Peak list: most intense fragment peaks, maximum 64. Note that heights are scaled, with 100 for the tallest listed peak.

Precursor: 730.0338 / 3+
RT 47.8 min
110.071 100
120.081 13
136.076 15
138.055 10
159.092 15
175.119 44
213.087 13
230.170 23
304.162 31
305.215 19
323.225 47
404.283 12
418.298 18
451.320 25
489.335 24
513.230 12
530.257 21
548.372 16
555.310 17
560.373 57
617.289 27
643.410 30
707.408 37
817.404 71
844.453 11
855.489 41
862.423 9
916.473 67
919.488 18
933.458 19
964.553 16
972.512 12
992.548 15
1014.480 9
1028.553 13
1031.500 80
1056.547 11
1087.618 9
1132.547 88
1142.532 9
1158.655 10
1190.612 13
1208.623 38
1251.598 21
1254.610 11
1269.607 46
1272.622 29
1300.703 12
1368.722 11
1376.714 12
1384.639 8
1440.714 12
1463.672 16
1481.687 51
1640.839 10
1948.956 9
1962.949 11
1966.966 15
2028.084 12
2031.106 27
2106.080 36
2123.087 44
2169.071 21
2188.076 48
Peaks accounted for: 175.119 = y1 +R, 304.162 = y2 +E, 530.257 = y4 +PE, 617.289 = y5 +S, 817.404 = y7 +SL, 916.473 = y8 +V, 1031.500 = y9 +D, 1132.547 = y10 +T, 1269.607 = y11 +H, 1384.639 = y12 +D, 1481.687 = y13 +P, 418.298 = b1 +[TMTpro]-L, 489.335 = b2 +A, 560.373 = b3 +A, 707.408 = b4 +M[Oxidation], 919.488 = b6 +PD, 1056.547 = b7 +H, 1272.622 = b9 +TD, 513.230 = y4-NH3, 1014.480 = y9-NH3, 1251.598 = y11-H2O, 1463.672 = y13-H2O, 643.410 = b4-CH4SO, 855.489 = b6-CH4SO, 992.548 = b7-CH4SO, 1208.623 = b9-CH4SO, 1254.610 = b9-H2O, 1440.714 = b11-H2O, 1640.839 = b13-H2O, 1028.553 = a7, 2188.076 = precursor, 213.087 = int. PD, 110.071 = immonium H, 305.215 = whole tag
Peptide call: [TMTpro]-LAAM[Oxidation]PDHTDVSLSPEER (very strong, 99%)
Chemical formula: C86[13C]7H151N23[15N]2O33S
Monoisotopic mass: 2187.0802 Da
Precursor error: -0.3 ppm
Bonds covered: 14 of 16
From protein: AMSH-like protease (Stambpl1, M0RA63)
Location: 26-42
Observed mass: 2187.080 Da

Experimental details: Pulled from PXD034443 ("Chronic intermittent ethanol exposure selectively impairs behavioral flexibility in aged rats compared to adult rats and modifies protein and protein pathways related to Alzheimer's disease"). Taxon: Rattus norvegicus. Experimental condition: material: hippocampus; time: young adult (8 weeks old at start); tmt mix: ethanol gavage and water gavage rats; fraction: 14. The proteins were cleaved with trypsin. Spectra were acquired on Q Exactive HF.